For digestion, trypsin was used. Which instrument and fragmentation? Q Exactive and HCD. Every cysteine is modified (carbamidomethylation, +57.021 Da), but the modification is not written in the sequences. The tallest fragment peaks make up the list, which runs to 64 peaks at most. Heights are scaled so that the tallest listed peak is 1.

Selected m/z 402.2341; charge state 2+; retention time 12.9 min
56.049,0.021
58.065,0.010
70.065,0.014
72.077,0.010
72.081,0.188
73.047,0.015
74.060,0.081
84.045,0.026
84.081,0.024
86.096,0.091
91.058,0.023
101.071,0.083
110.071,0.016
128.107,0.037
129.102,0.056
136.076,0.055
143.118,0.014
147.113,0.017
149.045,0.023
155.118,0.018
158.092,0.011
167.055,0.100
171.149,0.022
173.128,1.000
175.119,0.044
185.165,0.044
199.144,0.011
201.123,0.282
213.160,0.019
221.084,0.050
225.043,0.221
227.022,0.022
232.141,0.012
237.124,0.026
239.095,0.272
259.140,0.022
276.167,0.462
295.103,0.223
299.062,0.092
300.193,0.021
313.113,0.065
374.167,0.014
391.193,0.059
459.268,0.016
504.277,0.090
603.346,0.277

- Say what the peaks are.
  * 175.119 = y1 +R
* 276.167 = y2 +T
* 391.193 = y3 +D
* 504.277 = y4 +L
* 603.346 = y5 +V
* 201.123 = b2 +TV
* 300.193 = b3 +V
* 158.092 = y1-NH3
* 259.140 = y2-NH3
* 374.167 = y3-NH3
* 74.060 = a1
* 173.128 = a2
* 171.149 = internal VV-CO
* 185.165 = internal VL-CO
* 199.144 = internal VV
* 213.160 = internal VL
* 72.081 = imm V
* 86.096 = imm L/I

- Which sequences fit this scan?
  TVVLDTR [fairly high]

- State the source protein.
  Lysine-specific demethylase JMJ13 (JMJ13, F4KIX0, Arabidopsis thaliana), residues 705 to 711; the same sequence is also encoded elsewhere (other genes: 9).

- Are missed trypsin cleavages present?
  Count: 0.